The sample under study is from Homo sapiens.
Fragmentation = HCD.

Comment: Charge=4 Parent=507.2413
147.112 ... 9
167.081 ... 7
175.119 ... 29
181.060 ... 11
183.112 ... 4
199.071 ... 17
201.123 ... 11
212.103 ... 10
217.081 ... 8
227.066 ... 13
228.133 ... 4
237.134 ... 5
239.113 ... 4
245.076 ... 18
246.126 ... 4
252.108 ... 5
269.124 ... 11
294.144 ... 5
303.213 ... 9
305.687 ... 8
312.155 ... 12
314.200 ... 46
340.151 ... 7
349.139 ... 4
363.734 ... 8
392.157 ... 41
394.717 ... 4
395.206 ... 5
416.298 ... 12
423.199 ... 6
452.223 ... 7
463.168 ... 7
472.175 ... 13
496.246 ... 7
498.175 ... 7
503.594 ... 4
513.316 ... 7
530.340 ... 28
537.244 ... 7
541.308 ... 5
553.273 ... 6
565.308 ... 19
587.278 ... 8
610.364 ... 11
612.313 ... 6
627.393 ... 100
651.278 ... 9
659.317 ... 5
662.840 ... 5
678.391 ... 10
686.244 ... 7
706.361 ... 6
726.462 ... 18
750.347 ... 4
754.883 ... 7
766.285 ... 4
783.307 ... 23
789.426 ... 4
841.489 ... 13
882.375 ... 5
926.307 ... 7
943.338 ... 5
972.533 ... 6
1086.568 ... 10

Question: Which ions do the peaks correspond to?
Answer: 175.119 is y1 +R, 303.213 is y2 +K, 416.298 is y3 +I, 530.340 is y4 +N, 627.393 is y5 +P, 314.200 is y5^2, 726.462 is y6 +V, 363.734 is y6^2, 841.489 is y7 +D, 972.533 is y8 +M, 1086.568 is y9 +N, 612.313 is y10^2 +H, 662.840 is y11^2 +T, 706.361 is y12^2 +S, 754.883 is y13^2 +P, 503.594 is y13^3, 245.076 is b2 +ED, 513.316 is y4-NH3, 610.364 is y5-NH3, 305.687 is y5-NH3^2, 227.066 is b2-H2O, 340.151 is b3-H2O, 217.081 is a2, 212.103 is internal PN, 228.133 is internal NI, 239.113 is internal TH, 252.108 is internal HN, 312.155 is internal DVP, 423.199 is internal PSTH, 498.175 is internal HNMD, 537.244 is internal PSTHN

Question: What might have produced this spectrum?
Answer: EDIC(+57.02)PSTHNMDVPNIKR
Certainty: confident, 99%